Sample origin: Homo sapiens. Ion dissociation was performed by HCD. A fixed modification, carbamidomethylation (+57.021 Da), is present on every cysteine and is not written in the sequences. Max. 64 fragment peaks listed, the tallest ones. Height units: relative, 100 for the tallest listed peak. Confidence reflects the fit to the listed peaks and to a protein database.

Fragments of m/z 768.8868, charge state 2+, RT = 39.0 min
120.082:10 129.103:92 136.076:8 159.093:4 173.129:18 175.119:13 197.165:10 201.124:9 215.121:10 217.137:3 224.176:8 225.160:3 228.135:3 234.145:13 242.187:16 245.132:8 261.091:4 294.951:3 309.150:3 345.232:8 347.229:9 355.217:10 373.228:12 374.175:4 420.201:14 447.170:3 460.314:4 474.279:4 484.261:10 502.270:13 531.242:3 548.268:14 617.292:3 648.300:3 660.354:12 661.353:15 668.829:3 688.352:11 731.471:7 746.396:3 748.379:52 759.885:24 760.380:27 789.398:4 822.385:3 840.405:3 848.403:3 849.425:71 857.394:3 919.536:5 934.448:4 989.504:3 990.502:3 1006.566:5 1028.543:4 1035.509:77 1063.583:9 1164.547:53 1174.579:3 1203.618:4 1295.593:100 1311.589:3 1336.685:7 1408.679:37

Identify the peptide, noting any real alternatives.
KLMEWTSLQNMR 99%

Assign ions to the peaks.
y10 (1295.593) | y8 (1035.509) | y7 (849.425) | y9 (1164.547) | y6 (748.379) | y11 (1408.679) | prec-NH3++ (760.380) | prec-H2O++ (759.885) | internal-SL-CO (173.129) | b2 (242.187) | y5 (661.353) | y3 (420.201) | y4 (548.268) | b4 (502.270) | y1 (175.119) | b3 (373.228) | a5 (660.354) | b5 (688.352) | b4-H2O (484.261) | b3-H2O (355.217) | internal-SL (201.124) | b2-H2O (224.176) | a3 (345.232) | internal-LM (245.132) | a4 (474.279) | b6 (789.398) | internal-LME (374.175) | imm W (159.093) | internal-ME (261.091) | internal-MEW (447.170) | b2-NH3 (225.160) | internal-LM-CO (217.137) | y4-NH3 (531.242) | y10++ (648.300)

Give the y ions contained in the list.
y1, y3, y4, y5, y6, y7, y8, y9, y10 and y11.

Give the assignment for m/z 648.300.
Peak at m/z 648.300, assigned y10++: the last 10 residues (MEWTSLQNMR), charge 2+.

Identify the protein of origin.
Serpin B3 (SERPINB3, P29508), residues 265 to 276 (other genes whose proteins hold it: 1).

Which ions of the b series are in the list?
b2, b3, b4, b5 and b6.